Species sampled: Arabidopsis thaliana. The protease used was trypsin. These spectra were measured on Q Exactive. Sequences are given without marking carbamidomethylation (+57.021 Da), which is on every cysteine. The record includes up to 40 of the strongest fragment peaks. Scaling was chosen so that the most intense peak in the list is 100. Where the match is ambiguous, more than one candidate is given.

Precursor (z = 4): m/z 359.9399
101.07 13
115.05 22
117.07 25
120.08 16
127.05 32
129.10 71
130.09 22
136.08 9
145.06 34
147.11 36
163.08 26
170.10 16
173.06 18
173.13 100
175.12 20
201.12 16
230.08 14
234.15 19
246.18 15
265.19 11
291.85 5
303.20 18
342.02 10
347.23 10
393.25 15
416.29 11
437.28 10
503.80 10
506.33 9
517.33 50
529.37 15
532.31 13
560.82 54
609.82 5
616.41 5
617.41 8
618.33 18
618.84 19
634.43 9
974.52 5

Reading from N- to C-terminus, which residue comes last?
It is lysine (K).

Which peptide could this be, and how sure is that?
SGGDGGDEKKIFVK (0.99)

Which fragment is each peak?
147.11,y1 +K
246.18,y2 +V
393.25,y3 +F
506.33,y4 +I
634.43,y5 +K
503.80,y8²⁺ +DEK
532.31,y9²⁺ +G
560.82,y10²⁺ +G
145.06,b2 +SG
129.10,y1-H2O
130.09,y1-NH3
617.41,y5-NH3
437.28,y7-H2O²⁺
609.82,y11-NH3²⁺
127.05,b2-H2O
117.07,a2
230.08,internal GGD
120.08,F immonium

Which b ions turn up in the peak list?
b2.

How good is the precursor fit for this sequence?
The mass error is -0.1 ppm, as the calculated m/z is 359.9400.

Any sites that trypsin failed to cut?
Missed cleavage count: 2; located after K9 and K10.